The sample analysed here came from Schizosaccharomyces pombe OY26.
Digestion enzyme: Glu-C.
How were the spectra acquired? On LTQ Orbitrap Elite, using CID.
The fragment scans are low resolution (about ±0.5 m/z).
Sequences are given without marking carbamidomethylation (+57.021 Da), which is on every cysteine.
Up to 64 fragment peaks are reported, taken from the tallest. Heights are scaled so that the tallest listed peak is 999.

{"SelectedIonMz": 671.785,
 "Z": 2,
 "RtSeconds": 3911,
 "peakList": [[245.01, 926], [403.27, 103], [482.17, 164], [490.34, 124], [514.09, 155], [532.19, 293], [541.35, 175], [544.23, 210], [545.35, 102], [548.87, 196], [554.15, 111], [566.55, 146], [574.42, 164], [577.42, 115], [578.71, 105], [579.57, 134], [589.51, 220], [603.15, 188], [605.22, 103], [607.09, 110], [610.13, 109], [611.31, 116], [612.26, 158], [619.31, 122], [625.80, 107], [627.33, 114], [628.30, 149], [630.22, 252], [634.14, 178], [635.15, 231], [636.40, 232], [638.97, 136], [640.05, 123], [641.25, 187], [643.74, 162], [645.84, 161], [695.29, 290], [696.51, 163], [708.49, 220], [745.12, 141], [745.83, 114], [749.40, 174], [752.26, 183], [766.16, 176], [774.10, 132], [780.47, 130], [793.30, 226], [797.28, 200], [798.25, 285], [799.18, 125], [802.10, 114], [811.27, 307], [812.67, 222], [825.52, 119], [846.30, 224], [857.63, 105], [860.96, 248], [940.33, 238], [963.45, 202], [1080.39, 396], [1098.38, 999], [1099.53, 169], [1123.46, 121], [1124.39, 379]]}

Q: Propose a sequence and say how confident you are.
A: SISSDSAYEGTPE, very strong

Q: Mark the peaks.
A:
mz,ion
245.01,y2
403.27,y4
532.19,y5
630.22,b7-H2O
695.29,y6
766.16,y7
793.30,b8-H2O
811.27,b8
940.33,b9
1080.39,b11-H2O
1098.38,b11
1099.53,b11 M+1
1124.39,y11-H2O

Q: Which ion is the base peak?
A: m/z 1098.38 is identified as b11, representing the first 11 residues (SISSDSAYEGT), charge 1+.

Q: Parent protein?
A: Tubulin-specific chaperone A (alp31, Q9Y703), residues 79 to 91.